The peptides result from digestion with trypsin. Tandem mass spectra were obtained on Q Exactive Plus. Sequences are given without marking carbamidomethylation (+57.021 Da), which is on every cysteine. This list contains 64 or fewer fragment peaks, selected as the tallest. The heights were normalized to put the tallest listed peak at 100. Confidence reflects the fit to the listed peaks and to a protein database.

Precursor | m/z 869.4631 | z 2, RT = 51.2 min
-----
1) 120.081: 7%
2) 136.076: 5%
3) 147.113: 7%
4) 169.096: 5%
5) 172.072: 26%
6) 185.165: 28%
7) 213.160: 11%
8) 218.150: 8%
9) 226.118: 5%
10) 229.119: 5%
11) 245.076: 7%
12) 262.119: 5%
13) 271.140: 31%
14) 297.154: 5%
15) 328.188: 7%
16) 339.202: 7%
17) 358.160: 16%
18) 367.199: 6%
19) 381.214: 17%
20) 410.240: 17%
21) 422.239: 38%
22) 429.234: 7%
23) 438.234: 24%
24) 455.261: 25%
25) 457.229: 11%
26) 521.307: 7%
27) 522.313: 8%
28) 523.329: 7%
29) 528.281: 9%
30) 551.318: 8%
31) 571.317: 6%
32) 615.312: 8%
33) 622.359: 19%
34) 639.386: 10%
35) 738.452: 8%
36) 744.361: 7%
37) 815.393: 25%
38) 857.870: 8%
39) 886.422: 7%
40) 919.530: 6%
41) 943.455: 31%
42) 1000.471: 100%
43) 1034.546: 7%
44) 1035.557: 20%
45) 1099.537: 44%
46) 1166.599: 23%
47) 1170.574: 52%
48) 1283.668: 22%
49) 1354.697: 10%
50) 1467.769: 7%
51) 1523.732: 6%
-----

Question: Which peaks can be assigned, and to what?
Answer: y1+ at 147.113; y2+ at 218.150; y3+ at 381.214; y4+ at 528.281; y5+ at 615.312; y6+ at 744.361; y7+ at 815.393; y8+ at 886.422; y9+ at 943.455; y10+ at 1000.471; y11+ at 1099.537; y12+ at 1170.574; y13+ at 1283.668; y14+ at 1354.697; y15+ at 1467.769; b2+ at 172.072; b3+ at 271.140; b5+ at 455.261; b7+ at 639.386; b8+ at 738.452; b4-NH3+ at 367.199; b5-NH3+ at 438.234; b6-NH3+ at 551.318; b7-NH3+ at 622.359; int VL-CO at 185.165; int VL at 213.160; immonium F at 120.081; immonium Y at 136.076

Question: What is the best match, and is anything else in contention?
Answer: {"GNVLALAVGGAAESFYAK": 0.99}

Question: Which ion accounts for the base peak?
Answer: At m/z 1000.471 the ion is y10+, which denotes the last 10 residues (GGAAESFYAK), charge 1+.

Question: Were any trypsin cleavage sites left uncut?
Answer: No site was missed.

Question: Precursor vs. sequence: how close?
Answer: Since the calculated m/z is 869.4621, the error works out to +1.1 ppm.

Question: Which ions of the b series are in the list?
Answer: b2, b3, b5, b7 and b8.